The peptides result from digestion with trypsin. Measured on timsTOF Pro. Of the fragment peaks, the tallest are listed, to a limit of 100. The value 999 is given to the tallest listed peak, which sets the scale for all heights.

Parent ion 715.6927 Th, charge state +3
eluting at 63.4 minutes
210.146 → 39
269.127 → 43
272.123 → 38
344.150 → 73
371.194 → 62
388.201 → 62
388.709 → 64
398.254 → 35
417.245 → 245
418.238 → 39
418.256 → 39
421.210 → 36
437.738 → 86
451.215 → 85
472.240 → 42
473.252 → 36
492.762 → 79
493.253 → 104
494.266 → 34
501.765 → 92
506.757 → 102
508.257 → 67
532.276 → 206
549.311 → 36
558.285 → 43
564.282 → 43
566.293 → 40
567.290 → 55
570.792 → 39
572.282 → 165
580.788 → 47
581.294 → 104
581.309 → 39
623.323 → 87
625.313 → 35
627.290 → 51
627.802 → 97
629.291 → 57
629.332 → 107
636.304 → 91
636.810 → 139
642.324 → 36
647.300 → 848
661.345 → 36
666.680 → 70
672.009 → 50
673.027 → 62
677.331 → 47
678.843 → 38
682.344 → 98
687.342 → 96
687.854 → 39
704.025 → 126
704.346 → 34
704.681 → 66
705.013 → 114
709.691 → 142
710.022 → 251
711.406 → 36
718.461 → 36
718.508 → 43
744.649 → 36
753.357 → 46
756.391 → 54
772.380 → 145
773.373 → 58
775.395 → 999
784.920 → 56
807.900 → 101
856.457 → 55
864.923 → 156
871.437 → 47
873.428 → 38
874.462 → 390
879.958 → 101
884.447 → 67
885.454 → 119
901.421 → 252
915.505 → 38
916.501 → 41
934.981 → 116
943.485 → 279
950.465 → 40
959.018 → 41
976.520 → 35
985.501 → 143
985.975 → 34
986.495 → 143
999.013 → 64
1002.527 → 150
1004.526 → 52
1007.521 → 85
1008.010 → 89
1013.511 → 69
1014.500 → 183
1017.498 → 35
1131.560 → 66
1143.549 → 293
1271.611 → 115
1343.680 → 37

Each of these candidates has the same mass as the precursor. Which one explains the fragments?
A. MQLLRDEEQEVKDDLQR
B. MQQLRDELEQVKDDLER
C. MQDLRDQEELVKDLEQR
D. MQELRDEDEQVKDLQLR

Option B.

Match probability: 99%
Assigned peaks: y3 at 417.245 | y4 at 532.276 | y5 at 647.300 | y6 at 775.395 | y6^2 at 388.201 | y7 at 874.462 | y7^2 at 437.738 | y8 at 1002.527 | y8^2 at 501.765 | y9 at 1131.560 | y9^2 at 566.293 | y11^2 at 687.342 | y15^2 at 943.485 | y16^2 at 1007.521 | y16^3 at 672.009 | b6 at 772.380 | b7 at 901.421 | b7^2 at 451.215 | b8 at 1014.500 | b9 at 1143.549 | b9^2 at 572.282 | b10 at 1271.611 | b10^2 at 636.304 | b14^2 at 864.923 | b16^2 at 985.975 | y5-18 at 629.291 | y7-18 at 856.457 | y8-17 at 985.501 | y8-18^2 at 492.762 | y8-17^2 at 493.253 | y11-17^2 at 678.843 | y15-17^2 at 934.981 | y16-17^2 at 999.013 | b10-18^2 at 627.290 | b10-17^2 at 627.802 | b11-17^2 at 677.331 | a7 at 873.428 | precursor-18^3 at 709.691 | precursor-17^3 at 710.022 | LEQ internal at 371.194 | QLR internal at 398.254 | KDDL internal at 472.240 | b10^2 13C at 636.810